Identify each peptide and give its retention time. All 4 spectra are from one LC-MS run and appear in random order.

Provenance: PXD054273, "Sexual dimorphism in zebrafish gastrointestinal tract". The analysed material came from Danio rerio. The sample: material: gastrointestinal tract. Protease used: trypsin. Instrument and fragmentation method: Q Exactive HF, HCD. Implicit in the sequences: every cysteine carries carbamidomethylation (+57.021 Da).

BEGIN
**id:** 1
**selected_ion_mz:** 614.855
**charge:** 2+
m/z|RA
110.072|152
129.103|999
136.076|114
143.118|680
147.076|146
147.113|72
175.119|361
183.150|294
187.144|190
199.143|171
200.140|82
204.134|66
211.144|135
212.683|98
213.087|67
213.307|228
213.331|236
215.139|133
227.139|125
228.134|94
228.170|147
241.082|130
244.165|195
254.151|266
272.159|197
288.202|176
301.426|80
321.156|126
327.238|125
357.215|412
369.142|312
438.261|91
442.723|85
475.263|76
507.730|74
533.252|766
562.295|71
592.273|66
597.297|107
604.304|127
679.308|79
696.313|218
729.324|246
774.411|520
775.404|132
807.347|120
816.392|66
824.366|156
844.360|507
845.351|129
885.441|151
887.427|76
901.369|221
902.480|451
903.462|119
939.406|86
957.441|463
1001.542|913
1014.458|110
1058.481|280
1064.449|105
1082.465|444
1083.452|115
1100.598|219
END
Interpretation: KVVQGLEQTAR
Estimated confidence: high, 99%
Peak annotations: 175.119 -> y1; 475.263 -> y4; 604.304 -> y5; 774.411 -> y7; 902.480 -> y8; 1001.542 -> y9; 1100.598 -> y10; 228.170 -> b2; 327.238 -> b3; 885.441 -> y8-NH3; 211.144 -> b2-NH3
RT: 11.1 min

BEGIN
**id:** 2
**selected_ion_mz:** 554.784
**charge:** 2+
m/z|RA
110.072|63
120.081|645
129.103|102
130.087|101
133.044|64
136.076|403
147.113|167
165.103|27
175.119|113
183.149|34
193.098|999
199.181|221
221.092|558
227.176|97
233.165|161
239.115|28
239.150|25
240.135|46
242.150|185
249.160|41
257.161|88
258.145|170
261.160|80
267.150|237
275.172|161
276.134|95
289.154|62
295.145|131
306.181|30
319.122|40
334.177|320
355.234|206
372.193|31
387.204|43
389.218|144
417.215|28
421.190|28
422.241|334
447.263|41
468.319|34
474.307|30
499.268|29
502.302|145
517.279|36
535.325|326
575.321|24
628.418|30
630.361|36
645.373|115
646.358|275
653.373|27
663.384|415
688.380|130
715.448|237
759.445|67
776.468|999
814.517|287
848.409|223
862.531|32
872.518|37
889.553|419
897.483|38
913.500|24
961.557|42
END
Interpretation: FLCWLVDR
Estimated confidence: high, 99%
Peak annotations: 175.119 -> y1; 389.218 -> y3; 502.302 -> y4; 688.380 -> y5; 848.409 -> y6; 261.160 -> b2; 421.190 -> b3; 372.193 -> y3-NH3; 233.165 -> a2; 120.081 -> immonium F; 133.044 -> immonium C(cam)
RT: 71.7 min

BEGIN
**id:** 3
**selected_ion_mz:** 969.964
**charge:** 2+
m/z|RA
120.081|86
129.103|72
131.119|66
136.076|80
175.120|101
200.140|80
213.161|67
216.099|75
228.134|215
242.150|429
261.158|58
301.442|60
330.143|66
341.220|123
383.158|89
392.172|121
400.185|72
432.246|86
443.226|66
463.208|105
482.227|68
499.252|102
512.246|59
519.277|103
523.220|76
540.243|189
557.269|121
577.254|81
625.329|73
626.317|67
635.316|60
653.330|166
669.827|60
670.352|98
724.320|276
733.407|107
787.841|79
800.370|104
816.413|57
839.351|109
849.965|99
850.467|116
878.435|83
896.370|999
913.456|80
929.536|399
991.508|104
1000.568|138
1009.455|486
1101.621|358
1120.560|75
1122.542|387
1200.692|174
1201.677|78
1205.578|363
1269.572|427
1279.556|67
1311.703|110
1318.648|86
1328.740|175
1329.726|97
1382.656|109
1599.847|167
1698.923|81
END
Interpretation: LNTNNIM(ox)LLGDFNAGCR
Estimated confidence: high, 99%
Peak annotations: 175.120 -> y1; 392.172 -> y3; 463.208 -> y4; 577.254 -> y5; 724.320 -> y6; 839.351 -> y7; 896.370 -> y8; 1009.455 -> y9; 1122.542 -> y10; 1269.572 -> y11; 1382.656 -> y12; 228.134 -> b2; 443.226 -> b4; 557.269 -> b5; 670.352 -> b6; 1205.578 -> y11-CH4SO; 540.243 -> b5-NH3; 653.330 -> b6-NH3; 800.370 -> b7-NH3; 913.456 -> b8-NH3; 200.140 -> a2; 216.099 -> NT internal; 330.143 -> NTN internal; 120.081 -> immonium F
RT: 70.1 min

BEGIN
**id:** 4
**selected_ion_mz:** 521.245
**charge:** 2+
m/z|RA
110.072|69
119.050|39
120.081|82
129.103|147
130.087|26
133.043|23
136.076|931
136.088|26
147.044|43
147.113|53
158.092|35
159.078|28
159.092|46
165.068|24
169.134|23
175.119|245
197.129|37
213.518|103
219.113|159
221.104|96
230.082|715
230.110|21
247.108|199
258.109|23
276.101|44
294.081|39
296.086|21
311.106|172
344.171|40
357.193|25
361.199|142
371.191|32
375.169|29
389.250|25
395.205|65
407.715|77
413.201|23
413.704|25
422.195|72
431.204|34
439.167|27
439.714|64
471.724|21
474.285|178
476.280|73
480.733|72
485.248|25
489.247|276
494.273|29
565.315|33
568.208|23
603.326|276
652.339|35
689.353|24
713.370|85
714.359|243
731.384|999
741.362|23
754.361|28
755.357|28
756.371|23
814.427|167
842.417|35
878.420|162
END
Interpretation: YM(ox)QELWR
Estimated confidence: high, 99%
Peak annotations: 175.119 -> y1; 361.199 -> y2; 474.285 -> y3; 603.326 -> y4; 731.384 -> y5; 878.420 -> y6; 439.714 -> y6 2+; 311.106 -> b2; 439.167 -> b3; 568.208 -> b4; 158.092 -> y1-NH3; 344.171 -> y2-NH3; 713.370 -> y5-H2O; 714.359 -> y5-NH3; 357.193 -> y5-H2O 2+; 814.427 -> y6-CH4SO; 407.715 -> y6-CH4SO 2+; 431.204 -> y6-NH3 2+; 247.108 -> b2-CH4SO; 375.169 -> b3-CH4SO; 489.247 -> parent-CH4SO 2+; 258.109 -> QE internal; 276.101 -> M(ox)Q internal; 371.191 -> QEL internal; 136.076 -> immonium Y; 159.092 -> immonium W
RT: 35.2 min